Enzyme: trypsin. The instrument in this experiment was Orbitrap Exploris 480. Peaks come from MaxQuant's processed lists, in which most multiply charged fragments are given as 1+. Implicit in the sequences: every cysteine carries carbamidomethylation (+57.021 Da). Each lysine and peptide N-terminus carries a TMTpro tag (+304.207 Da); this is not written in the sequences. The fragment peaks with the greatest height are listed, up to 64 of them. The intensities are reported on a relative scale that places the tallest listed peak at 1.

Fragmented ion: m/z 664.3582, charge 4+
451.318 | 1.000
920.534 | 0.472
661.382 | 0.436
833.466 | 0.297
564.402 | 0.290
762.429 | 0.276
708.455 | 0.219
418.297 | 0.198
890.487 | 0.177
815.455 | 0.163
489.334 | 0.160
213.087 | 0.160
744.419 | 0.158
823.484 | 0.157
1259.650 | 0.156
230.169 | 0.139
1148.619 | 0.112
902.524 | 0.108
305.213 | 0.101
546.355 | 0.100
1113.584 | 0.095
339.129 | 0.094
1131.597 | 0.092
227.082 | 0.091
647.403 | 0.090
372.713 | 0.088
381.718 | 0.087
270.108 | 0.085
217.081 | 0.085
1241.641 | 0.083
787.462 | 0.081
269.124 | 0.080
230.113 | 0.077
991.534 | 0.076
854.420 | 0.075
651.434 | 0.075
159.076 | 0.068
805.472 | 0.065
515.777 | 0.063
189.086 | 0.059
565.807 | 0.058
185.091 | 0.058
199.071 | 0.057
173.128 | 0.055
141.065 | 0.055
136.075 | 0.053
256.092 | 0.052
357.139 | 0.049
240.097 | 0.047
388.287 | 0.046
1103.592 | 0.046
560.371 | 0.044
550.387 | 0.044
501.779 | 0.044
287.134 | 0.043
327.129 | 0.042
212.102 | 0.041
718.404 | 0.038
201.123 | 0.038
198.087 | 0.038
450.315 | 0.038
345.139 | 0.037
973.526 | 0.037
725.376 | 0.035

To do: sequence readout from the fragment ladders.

Converting the precursor at m/z 664.3582 (4+) to neutral mass gives 2653.404 Da.

y series from the C-terminal end, starting value H2O + H+ (19.018):
y1 451.318: +432.300 = K(+304.21)
y2 564.402: +113.084 = L/I
y3 651.434: +87.032 = S
y4 708.455: +57.021 = G
y5 823.484: +115.029 = D
y6 920.534: +97.050 = P
Remaining mass between the last y ion and MH+: 1733.88 = a gap (residues unknown)

b ions, from the N-terminus, starting at a proton (1.007):
b1 418.297: +417.290 = L/I with the terminal +304.21
b2 489.334: +71.037 = A
b3 546.355: +57.021 = G
b4 661.382: +115.027 = D
b5 762.429: +101.047 = T
b6 833.466: +71.037 = A
b7 890.487: +57.021 = G
b8 991.534: +101.047 = T

Across the two ladders, b 991.534 to the complement of y 920.534: 743.35 = a gap (residues unknown)

Putting the steps together: LAGDTAGT<743.35>PDGSLK. This is not a full sequence. Leu and Ile weigh the same, so both are written L.

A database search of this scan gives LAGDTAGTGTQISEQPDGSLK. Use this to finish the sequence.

GTQISEQ weighs 743.345, for the gap of 743.35.
The whole peptide comes to 2653.406 Da, against 2653.404 measured.

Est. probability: 99%
Peaks accounted for: 451.318 is y(1), 920.534 is y(6), 661.382 is b(4), 833.466 is b(6), 564.402 is y(2), 762.429 is b(5), 708.455 is y(4), 418.297 is b(1), 890.487 is b(7), 815.455 is b(6)-H2O, 489.334 is b(2), 213.087 is internal PD, 744.419 is b(5)-H2O, 823.484 is y(5), 1259.650 is b(11)-H2O, 902.524 is y(6)-H2O, 305.213 is whole tag, 546.355 is b(3), 1131.597 is b(10)-H2O, 270.108 is internal PDG, 217.081 is internal DT, 269.124 is internal GTQ-H2O, 230.113 is internal TQ, 991.534 is b(8), 651.434 is y(3), 159.076 is internal GT, 805.472 is y(5)-H2O, 189.086 is internal DT-CO, 185.091 is internal PD-CO, 199.071 is internal DT-H2O, 173.128 is internal IS-CO, 141.065 is internal GT-H2O, 357.139 is internal PDGS, 287.134 is internal GTQ, 327.129 is internal SEQ-H2O, 212.102 is internal TQ-H2O, 201.123 is internal IS, 345.139 is internal SEQ, 973.526 is b(8)-H2O